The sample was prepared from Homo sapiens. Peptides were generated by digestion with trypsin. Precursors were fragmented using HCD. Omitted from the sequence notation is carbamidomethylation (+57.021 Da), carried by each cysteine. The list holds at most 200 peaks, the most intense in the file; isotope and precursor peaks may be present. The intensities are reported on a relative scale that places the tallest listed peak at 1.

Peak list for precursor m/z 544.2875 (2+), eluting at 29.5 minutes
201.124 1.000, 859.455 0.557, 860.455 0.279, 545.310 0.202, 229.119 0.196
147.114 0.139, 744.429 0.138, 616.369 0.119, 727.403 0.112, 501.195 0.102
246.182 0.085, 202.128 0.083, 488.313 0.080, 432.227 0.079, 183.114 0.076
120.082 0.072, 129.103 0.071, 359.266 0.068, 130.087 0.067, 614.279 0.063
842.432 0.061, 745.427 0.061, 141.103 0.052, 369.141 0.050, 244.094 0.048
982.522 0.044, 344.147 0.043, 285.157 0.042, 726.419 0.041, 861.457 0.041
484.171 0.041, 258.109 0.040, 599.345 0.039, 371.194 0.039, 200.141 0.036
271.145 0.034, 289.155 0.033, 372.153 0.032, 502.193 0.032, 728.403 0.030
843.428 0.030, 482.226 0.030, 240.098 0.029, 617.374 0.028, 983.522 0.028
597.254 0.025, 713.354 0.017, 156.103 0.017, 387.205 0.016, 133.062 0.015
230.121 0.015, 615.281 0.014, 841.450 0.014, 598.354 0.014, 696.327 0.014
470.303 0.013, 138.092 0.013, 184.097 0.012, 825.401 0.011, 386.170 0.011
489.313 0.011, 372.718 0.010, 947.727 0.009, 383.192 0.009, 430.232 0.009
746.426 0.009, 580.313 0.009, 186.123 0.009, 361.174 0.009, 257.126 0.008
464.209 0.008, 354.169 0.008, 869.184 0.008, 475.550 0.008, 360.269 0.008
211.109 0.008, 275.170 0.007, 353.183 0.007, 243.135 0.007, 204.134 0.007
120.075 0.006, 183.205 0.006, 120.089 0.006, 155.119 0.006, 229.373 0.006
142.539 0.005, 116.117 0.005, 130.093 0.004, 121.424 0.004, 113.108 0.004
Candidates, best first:
1. N(deam)LDQQELVK, 99%
Modifications: deamidation on N1 | Molecular formula: C46H78N12O18 | Theoretical neutral mass: 1086.5557 Da | Precursor error: +4.4 ppm | Matched intensity: 76% | Bond coverage: 7 of 8 | From protein: E3 ubiquitin-protein ligase RNF166 (RNF166, Q96A37) | Location: 159-167 | Protein's organism: Homo sapiens | Measured neutral mass: 1086.560 Da
Fragment matches: y1-H2O (129.103); y1-NH3 (130.087); y1 (147.114); a2 (201.124); a2 13C (202.128); b2-H2O (211.109); b2 (229.119); b2 13C (230.121); internal-QE-H2O (240.098); internal-EL (243.135); internal-DQ (244.094); y2 (246.182); internal-QQ (257.126); internal-QE (258.109); b3 (344.147); internal-QEL-H2O (353.183); y3 (359.266); y3 13C (360.269); internal-QEL (371.194); internal-DQQ (372.153); y6^2 (372.718); internal-QQE (386.170); y7^2 (430.232); y4-H2O (470.303); y4 (488.313); y4 13C (489.313); internal-DQQE (501.195); y5-H2O (598.354); y5-NH3 (599.345); y5 (616.369); y5 13C (617.374); y6-H2O (726.419); y6-NH3 (727.403); y6-NH3 13C (728.403); y6 (744.429); y6 13C (745.427); y6 13C2 (746.426); y7-H2O (841.450); y7-NH3 (842.432); y7-NH3 13C (843.428); y7 (859.455); y7 13C (860.455); y7 13C2 (861.457)